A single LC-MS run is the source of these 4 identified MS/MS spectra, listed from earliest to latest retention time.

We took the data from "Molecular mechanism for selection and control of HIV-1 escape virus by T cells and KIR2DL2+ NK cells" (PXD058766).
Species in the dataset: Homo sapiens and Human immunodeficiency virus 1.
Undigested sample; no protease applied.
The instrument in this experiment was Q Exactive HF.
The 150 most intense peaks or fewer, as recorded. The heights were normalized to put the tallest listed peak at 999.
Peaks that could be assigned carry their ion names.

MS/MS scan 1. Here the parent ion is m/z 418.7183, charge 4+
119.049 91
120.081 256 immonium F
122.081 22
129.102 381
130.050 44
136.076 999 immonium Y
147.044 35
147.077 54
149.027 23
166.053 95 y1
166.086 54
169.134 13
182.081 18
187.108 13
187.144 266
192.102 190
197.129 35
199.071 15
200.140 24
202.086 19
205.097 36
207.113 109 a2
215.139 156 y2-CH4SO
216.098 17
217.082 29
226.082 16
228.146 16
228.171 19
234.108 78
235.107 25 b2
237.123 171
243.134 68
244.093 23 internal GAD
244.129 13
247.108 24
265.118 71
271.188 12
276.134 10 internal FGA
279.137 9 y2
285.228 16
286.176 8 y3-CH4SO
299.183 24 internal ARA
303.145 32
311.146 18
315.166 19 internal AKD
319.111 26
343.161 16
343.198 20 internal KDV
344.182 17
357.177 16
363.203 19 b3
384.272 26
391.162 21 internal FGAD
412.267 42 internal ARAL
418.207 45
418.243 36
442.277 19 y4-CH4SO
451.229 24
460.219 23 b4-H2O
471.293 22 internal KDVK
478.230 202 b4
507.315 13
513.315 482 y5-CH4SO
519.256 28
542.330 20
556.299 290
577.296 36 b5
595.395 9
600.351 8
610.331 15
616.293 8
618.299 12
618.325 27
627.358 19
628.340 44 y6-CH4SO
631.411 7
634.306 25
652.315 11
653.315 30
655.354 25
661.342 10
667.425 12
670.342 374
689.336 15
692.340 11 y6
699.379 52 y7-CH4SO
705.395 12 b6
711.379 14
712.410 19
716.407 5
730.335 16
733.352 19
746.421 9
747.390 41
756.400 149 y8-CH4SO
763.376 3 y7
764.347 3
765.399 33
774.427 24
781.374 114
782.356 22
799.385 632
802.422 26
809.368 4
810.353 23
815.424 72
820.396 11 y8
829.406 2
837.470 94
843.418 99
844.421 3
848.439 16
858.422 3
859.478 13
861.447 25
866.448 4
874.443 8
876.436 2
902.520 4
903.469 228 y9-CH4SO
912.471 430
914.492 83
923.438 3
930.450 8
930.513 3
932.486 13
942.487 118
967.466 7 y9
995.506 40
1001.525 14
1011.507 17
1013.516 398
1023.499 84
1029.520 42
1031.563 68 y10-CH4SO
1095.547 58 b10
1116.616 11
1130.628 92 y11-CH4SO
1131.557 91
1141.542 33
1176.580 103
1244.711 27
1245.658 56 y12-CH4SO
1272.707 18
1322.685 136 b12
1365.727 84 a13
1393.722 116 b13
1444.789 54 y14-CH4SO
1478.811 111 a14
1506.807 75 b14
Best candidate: YAKDVKFGADARALM[+15.9949]
How sure: high, 99%
Other candidates: -
Precursor error: -0.6 ppm; Observed mass: 1670.844 Da

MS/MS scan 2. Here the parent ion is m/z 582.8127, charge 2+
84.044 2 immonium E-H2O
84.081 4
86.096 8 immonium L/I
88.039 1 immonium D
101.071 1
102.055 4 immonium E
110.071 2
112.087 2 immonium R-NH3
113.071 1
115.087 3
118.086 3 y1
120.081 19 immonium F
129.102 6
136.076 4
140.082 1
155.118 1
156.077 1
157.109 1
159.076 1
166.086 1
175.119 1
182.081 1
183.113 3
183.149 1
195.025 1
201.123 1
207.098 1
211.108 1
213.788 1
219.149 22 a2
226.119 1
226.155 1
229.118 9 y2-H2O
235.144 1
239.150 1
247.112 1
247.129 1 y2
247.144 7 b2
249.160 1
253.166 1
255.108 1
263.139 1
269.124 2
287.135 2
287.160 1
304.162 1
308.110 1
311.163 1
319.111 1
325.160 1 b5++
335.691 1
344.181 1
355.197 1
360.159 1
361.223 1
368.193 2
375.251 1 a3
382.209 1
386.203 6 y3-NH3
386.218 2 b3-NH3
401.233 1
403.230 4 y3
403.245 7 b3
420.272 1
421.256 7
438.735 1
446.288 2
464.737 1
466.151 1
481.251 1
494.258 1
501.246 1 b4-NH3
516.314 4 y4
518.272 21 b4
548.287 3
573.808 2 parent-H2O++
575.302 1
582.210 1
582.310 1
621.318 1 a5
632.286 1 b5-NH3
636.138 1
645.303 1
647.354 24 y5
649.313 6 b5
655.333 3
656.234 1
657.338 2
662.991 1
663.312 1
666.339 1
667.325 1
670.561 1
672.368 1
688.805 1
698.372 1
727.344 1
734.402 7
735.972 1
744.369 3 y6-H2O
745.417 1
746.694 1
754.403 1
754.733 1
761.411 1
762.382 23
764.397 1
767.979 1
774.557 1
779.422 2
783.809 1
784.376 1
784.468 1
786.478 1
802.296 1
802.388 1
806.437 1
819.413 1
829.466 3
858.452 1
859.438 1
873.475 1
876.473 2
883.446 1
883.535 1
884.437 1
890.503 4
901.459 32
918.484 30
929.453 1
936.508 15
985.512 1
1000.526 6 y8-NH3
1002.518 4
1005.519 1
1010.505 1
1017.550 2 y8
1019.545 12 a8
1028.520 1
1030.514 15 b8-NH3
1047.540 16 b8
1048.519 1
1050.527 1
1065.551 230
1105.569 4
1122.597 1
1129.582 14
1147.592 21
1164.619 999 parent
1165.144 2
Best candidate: FVRDMIREV
How sure: fairly high, 90%
Other candidates: -
Precursor error: -1.1 ppm; Observed mass: 1163.611 Da

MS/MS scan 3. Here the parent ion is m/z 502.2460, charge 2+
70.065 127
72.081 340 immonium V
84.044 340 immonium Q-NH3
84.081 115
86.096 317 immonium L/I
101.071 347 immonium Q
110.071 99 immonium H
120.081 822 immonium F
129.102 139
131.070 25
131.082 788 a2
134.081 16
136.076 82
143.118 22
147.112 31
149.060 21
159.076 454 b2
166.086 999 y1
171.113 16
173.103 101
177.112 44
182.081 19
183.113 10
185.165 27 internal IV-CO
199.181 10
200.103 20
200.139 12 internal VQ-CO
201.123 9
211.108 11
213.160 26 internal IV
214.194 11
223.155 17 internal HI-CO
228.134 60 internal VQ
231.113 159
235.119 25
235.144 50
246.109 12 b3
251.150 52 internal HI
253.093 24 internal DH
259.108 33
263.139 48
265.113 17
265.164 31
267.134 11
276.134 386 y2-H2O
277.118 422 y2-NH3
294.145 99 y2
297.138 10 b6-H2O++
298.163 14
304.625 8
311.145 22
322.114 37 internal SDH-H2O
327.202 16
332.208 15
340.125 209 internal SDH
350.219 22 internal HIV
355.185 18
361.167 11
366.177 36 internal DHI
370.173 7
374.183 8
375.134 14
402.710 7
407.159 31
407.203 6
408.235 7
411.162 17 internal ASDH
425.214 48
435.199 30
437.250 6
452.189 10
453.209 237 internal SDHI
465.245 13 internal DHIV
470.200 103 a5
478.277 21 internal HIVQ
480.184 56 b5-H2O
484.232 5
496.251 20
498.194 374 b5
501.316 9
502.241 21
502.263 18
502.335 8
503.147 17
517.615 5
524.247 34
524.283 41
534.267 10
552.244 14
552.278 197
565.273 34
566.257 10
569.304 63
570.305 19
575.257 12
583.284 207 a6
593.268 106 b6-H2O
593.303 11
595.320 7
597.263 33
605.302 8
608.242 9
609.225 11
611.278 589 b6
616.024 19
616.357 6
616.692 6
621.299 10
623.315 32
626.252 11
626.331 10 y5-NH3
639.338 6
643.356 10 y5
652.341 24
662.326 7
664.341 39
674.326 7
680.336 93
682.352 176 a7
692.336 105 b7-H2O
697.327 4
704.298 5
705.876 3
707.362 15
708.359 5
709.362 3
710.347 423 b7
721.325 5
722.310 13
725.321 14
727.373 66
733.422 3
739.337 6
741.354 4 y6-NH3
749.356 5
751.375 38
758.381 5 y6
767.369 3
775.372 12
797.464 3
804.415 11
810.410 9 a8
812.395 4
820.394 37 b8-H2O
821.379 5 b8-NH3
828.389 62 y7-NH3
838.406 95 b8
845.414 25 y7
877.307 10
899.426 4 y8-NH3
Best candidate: SASDHIVQF
How sure: high, 99%
Other candidates: -
Precursor error: +0.4 ppm; Observed mass: 1002.477 Da

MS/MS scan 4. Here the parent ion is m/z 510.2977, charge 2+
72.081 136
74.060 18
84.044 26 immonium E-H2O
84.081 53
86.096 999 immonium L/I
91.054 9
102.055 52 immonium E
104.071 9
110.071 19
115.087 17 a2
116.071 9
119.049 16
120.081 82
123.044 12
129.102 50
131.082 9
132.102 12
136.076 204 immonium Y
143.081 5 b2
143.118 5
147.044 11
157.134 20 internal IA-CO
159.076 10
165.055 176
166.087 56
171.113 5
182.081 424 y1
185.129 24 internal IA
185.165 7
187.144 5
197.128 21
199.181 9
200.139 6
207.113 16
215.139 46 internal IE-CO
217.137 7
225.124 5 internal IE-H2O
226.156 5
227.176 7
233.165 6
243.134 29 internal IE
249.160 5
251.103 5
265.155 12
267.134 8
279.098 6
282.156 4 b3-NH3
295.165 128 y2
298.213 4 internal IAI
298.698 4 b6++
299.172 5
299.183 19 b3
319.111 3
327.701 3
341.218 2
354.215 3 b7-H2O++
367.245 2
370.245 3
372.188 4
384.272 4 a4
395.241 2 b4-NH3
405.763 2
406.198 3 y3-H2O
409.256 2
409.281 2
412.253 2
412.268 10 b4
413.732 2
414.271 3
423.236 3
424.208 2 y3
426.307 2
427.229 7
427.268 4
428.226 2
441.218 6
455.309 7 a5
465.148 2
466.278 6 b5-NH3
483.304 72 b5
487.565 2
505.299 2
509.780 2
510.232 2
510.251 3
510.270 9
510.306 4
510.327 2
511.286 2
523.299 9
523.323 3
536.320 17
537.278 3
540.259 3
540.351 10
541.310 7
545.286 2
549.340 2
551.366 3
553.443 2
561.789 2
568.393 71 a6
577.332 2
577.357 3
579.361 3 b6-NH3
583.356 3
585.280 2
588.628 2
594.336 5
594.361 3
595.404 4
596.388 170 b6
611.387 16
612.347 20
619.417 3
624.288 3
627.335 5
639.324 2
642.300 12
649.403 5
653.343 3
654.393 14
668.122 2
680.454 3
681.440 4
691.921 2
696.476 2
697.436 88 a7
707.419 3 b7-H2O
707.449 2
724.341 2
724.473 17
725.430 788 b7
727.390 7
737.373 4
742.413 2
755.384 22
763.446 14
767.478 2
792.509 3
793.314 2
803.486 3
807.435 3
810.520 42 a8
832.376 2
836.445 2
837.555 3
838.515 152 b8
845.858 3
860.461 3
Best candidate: AARIAIEIY
How sure: high, 99%
Other candidates: -
Precursor error: -0.3 ppm; Observed mass: 1018.581 Da
Further peaks fit a co-eluting peptide: SAVNIIRTF, 2+, precursor 510.79. Ions: b2 159.08, y1 166.09, y2 267.13, b4 372.19, y3 423.24, y4 536.32, y5 649.40, y6 763.45